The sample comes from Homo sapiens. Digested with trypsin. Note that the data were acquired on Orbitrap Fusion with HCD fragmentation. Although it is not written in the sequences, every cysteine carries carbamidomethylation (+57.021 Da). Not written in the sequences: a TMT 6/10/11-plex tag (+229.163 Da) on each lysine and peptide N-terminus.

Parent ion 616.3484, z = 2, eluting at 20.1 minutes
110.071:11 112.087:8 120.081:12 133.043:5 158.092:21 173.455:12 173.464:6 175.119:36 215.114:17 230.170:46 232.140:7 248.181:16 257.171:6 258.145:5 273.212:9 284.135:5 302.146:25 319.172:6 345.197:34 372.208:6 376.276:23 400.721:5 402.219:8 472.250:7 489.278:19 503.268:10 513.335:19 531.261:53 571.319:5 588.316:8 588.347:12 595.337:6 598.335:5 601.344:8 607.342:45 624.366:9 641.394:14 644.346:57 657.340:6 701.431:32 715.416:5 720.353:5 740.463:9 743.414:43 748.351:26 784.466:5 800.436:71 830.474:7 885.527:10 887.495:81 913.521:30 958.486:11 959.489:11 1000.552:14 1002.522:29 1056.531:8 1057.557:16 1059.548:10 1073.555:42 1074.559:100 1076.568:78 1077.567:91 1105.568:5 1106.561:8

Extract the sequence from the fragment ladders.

Neutral mass 1230.682 Da (precursor m/z 616.3484, 2+).

y series, read from the C-terminus, starting from water plus a proton (19.018):
y1 175.119: +156.101 = R
y2 232.140: +57.021 = G
y3 319.172: +87.032 = S
y5 489.278: +170.106 = a gap (could be A + V, or G + L/I, in either order)
y6 588.347: +99.069 = V
y7 701.431: +113.084 = L/I
y8 830.474: +129.043 = E
y9 887.495: +57.021 = G
Mass difference, last y ion to MH+: 344.19 = D with the terminal +229.16

Starting from a proton (1.007), the b series reads from the N-terminus:
b1 345.197: +344.190 = D with the terminal +229.16
b2 402.219: +57.022 = G
b3 531.261: +129.042 = E
b4 644.346: +113.085 = L/I
b5 743.414: +99.068 = V
b6 800.436: +57.022 = G
b7 913.521: +113.085 = L/I
b8 1000.552: +87.031 = S
Between the last b ion and the whole peptide (MH+ - H2O): 213.13 = a gap (could be G + R, or N + V, in either order)

Peptide: DGEIVGLSGR | calculated mass: 1230.677 Da. Note that the steps do not separate L from I.

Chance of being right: 99%
Peak labels:
ion	m/z
imm. R-NH3	112.087
y1-NH3	158.092
y1	175.119
y2-NH3	215.114
tag ion	230.170
y2	232.140
int GLS	258.145
y3-NH3	302.146
y3	319.172
b1	345.197
b2	402.219
y5-NH3	472.250
y5	489.278
a3	503.268
b3	531.261
y6-NH3	571.319
y6	588.347
p-H2O++	607.342
b4	644.346
y7	701.431
a5	715.416
b5	743.414
b6	800.436
y8	830.474
a7	885.527
y9	887.495
b7	913.521
b8	1000.552